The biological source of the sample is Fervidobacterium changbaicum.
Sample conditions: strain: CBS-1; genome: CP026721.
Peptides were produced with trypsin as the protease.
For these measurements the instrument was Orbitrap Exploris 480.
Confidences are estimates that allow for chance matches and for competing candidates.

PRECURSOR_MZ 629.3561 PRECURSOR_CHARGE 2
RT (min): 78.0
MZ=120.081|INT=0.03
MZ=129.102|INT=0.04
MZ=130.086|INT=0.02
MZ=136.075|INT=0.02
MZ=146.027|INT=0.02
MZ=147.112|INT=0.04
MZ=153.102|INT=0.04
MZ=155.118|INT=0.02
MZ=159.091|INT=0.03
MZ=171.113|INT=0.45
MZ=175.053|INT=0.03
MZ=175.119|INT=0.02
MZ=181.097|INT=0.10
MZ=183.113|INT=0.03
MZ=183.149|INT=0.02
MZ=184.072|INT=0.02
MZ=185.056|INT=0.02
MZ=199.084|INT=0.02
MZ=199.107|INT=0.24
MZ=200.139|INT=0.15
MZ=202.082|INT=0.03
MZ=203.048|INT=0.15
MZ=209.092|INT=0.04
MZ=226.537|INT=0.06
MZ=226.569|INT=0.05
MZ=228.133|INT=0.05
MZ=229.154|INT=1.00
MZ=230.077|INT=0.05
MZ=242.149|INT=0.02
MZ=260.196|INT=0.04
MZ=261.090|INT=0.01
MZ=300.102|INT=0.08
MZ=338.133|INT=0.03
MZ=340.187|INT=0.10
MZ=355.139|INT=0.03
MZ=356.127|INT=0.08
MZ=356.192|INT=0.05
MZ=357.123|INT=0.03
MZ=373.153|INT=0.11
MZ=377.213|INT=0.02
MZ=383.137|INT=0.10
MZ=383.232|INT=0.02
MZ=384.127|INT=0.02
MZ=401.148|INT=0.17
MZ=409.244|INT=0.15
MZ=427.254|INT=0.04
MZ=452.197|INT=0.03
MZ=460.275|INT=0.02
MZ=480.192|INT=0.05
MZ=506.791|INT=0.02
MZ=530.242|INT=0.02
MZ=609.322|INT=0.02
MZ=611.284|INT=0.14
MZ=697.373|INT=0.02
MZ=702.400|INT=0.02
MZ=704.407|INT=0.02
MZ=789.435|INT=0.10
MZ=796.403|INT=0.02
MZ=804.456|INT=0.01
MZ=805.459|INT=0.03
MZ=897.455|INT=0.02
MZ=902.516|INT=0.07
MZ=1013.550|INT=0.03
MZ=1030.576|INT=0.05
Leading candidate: NLQISLEEALK
Chance of being right: 90%
PTMs: none
Elemental formula: C55H96N14O19
Bond coverage: 7 of 10
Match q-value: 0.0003
Protein: Transcription termination/antitermination protein NusA (nusA, A0ABX5QPX6)
Observed mass: 1256.698 Da
Peptide ends: one end was not made by the enzyme
Fragment annotation: 129.102 (y1-H2O+), 130.086 (y1-NH3+), 147.112 (y1+), 200.139 (a2+), 228.133 (b2+), 260.196 (y2+), 356.192 (b3+), 460.275 (y4+), 506.791 (y9-H2O++), 702.400 (y6+), 789.435 (y7+), 902.516 (y8+), 1013.550 (y9-NH3+), 1030.576 (y9+)